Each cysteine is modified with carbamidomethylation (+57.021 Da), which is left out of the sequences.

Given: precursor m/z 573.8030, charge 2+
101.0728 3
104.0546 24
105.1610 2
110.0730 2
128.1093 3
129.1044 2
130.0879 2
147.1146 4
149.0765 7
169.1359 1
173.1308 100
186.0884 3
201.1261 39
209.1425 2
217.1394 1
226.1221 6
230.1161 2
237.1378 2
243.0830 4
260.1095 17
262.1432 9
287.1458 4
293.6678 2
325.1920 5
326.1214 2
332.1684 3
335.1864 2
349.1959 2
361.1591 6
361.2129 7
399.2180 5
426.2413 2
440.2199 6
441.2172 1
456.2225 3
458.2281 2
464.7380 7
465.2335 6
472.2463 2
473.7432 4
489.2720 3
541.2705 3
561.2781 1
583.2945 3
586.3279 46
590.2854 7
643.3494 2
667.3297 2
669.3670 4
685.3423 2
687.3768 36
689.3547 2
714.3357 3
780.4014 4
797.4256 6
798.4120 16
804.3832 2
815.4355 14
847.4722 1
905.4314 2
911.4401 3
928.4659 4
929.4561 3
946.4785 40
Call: SIMQTPQVDK
Confidence in the match: almost certain
Chemical formula: C48H83N13O17S; Mass error: +14.3 ppm; Cleavages seen: 8 of 9; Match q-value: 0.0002; Precursor neutral mass: 1145.591 Da; Stretches of unproven order: S1-I2
Identified fragments: 101.0728 -> Imm-Q | 104.0546 -> Imm-M | 129.1044 -> y1-H2O | 130.0879 -> y1-NH3 | 147.1146 -> y1 | 173.1308 -> a2 | 201.1261 -> b2 | 226.1221 -> internal-PQ | 230.1161 -> internal-QT | 260.1095 -> internal-MQ | 262.1432 -> y2 | 293.6678 -> y5(2+) | 325.1920 -> internal-PQV | 332.1684 -> b3 | 335.1864 -> y6-H2O(2+) | 361.1591 -> internal-MQT | 361.2129 -> y3 | 399.2180 -> y7-H2O(2+) | 426.2413 -> internal-TPQV | 440.2199 -> internal-PQVD | 464.7380 -> y8-H2O(2+) | 465.2335 -> y8-NH3(2+) | 472.2463 -> y4-NH3 | 473.7432 -> y8(2+) | 489.2720 -> y4 | 561.2781 -> b5 | 586.3279 -> y5 | 669.3670 -> y6-H2O | 687.3768 -> y6 | 797.4256 -> y7-H2O | 798.4120 -> y7-NH3 | 815.4355 -> y7 | 928.4659 -> y8-H2O | 929.4561 -> y8-NH3 | 946.4785 -> y8
Further peaks fit a co-eluting peptide: TTHTAAMVTDVGGVDDK, charge 3, m/z 573.28; its peaks: 441.2172 -> b4 | 583.2945 -> b6 | 590.2854 -> y6 | 689.3547 -> y7 | 714.3357 -> b7 | 804.3832 -> y8 | 905.4314 -> y9

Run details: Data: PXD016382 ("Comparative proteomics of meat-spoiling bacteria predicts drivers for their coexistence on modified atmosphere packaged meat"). Sample conditions: material: bacterial cells; medium: meat simulation medium; time: exponential growth phase. Protein digestion was performed with trypsin. The instrument was Q Exactive HF-X, and the fragmentation method was HCD.